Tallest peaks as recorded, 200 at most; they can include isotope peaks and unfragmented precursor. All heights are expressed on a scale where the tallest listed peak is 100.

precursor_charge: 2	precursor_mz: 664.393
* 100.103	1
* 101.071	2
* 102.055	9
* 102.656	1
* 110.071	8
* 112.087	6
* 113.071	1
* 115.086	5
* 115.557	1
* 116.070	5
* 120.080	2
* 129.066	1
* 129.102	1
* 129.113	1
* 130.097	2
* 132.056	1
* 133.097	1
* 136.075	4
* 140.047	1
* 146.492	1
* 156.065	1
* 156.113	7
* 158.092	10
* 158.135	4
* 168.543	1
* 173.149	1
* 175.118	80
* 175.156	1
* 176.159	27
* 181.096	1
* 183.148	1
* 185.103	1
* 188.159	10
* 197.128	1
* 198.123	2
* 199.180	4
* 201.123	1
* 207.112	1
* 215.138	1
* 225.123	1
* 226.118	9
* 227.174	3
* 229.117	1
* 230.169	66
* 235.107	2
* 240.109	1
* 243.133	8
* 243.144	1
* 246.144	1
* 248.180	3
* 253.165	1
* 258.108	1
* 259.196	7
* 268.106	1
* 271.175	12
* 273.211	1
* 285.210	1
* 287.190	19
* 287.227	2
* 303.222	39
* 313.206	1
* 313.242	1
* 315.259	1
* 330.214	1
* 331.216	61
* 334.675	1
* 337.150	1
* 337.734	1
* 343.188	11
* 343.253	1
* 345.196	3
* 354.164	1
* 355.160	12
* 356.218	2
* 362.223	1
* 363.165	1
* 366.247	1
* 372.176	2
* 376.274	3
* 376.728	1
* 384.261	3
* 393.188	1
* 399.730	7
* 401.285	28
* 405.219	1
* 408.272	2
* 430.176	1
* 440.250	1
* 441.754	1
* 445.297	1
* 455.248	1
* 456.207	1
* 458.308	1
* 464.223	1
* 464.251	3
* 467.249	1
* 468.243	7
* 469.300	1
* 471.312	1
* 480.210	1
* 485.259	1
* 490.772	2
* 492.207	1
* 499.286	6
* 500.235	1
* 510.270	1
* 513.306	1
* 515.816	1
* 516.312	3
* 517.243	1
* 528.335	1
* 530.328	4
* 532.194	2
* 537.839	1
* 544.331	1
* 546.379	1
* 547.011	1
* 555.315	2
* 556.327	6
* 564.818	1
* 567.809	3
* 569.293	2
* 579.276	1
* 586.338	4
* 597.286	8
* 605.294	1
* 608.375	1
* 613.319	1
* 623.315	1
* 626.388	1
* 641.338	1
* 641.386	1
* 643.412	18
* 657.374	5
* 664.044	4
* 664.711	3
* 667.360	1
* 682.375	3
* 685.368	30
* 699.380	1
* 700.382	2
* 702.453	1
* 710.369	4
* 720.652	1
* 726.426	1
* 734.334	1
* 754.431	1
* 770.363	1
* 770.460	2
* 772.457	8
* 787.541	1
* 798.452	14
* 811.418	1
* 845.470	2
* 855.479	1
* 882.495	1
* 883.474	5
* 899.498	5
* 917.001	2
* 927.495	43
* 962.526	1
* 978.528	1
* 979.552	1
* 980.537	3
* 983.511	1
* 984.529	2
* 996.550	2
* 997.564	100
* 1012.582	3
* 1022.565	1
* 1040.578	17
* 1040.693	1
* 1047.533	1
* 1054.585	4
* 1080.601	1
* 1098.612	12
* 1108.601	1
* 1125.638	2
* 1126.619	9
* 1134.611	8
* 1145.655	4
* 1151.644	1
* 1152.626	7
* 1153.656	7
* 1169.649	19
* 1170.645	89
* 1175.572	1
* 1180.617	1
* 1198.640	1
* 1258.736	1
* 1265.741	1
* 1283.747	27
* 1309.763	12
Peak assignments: imm(Q) at 101.071, imm(E) at 102.055, imm(R-NH3) at 112.087, imm(R) at 129.113, y1-NH3 at 158.092, y1 at 175.118, PQ-CO internal at 198.123, LL-CO internal at 199.180, EL-CO internal at 215.138, EL-H2O internal at 225.123, PQ internal at 226.118, LL internal at 227.174, intact tag at 230.169, EL internal at 243.133, QE internal at 258.108, y2-NH3 at 271.175, a1 at 303.222, y5-H2O++ at 313.206, b1 at 331.216, PQE-H2O internal at 337.150, ELE-H2O internal at 354.164, PQE internal at 355.160, LEL internal at 356.218, ELE internal at 372.176, y3-NH3 at 384.261, y3 at 401.285, y7-H2O++ at 441.754, PQEL internal at 468.243, LELL internal at 469.300, ELEL internal at 485.259, y8-NH3++ at 490.772, y8++ at 499.286, QELE internal at 500.235, y4-NH3 at 513.306, a3 at 528.335, y4 at 530.328, b3 at 556.327, PQELE internal at 597.286, y5-NH3 at 626.388, y5 at 643.412, a4 at 657.374, b4-H2O at 667.360, b4 at 685.368, PQELEL internal at 710.369, a5 at 770.460, y6 at 772.457, b5 at 798.452, y7-H2O at 882.495, a6 at 899.498, b6 at 927.495, y8-H2O at 979.552, y8-NH3 at 980.537, y8 at 997.564, a7 at 1012.582, b7-H2O at 1022.565, b7 at 1040.578, b8 at 1153.656
Peptide call: [+229.1629]-TPQELELLR - confident, 99%
Mods: a TMT 6/10/11-plex tag on the N-terminus
Calculated mass: 1326.7710 Da
Intensity explained: 60%
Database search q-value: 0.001
Protein: Xaa-Pro dipeptidase (NEMVEDRAFT_v1g236342, A7RHF5)
Location: 188-196
Protein's organism: Nematostella vectensis
Order not shown by the fragments: P2-Q3

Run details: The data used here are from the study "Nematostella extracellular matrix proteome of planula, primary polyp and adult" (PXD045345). Sample species: Nematostella vectensis. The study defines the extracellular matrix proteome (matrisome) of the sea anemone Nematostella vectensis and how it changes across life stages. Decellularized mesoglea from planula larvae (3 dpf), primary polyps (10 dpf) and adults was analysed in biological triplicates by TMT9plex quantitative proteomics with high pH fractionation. Sample conditions: material: decellularized mesoglea (extracellular matrix). Proteins were digested with trypsin. Acquisition instrument: Q Exactive.